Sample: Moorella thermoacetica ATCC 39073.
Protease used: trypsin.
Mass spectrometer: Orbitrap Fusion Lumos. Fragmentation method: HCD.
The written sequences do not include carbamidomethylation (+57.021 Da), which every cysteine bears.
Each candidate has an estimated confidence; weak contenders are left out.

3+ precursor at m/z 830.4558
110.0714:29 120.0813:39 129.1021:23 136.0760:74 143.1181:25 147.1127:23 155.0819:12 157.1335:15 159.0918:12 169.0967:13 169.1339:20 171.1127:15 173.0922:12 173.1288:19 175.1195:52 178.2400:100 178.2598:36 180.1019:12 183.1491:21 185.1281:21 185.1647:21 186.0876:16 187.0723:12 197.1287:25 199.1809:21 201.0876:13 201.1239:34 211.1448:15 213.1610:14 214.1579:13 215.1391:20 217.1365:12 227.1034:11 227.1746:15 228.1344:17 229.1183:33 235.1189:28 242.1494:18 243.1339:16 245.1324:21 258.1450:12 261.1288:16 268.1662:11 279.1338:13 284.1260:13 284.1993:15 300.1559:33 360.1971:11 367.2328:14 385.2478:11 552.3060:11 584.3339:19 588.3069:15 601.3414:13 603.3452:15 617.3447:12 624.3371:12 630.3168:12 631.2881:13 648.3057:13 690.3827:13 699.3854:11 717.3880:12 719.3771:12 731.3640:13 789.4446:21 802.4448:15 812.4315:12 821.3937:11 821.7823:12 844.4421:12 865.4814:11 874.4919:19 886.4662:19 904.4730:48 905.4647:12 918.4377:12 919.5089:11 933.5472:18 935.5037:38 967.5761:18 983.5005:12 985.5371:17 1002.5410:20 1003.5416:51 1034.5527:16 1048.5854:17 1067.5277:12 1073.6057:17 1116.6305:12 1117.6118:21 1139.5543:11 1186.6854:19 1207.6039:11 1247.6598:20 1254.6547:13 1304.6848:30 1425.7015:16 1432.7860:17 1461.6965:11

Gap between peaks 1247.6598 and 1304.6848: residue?
A difference of 57.0250 is observed; it matches glycine (G), residue mass 57.0215.

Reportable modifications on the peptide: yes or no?
Yes (oxidation on M2).

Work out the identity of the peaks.
175.12: y1+ +R
603.35: y5+
789.44: y7+ +SV
904.47: y8+ +D
1003.54: y9+ +V
1116.63: y10+ +I
1247.66: y11+ +M
624.34: y11++
1304.68: y12+ +G
802.44: y15++ +VTV
261.13: b2+ +IM[+15.9949]
360.20: b3+ +V
588.31: b5+ +VE
886.47: b8+ +LGQ
985.54: b9+ +V
197.13: b2-CH4SO+

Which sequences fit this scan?
IM[+15.9949]VVELGQVTVGMIVDSVSEVLR, 0.90

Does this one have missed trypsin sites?
No.

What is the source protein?
Chemotaxis protein CheW (Moth_0741, Q2RKI0), residues 80 to 102 (shared; other genes: 1).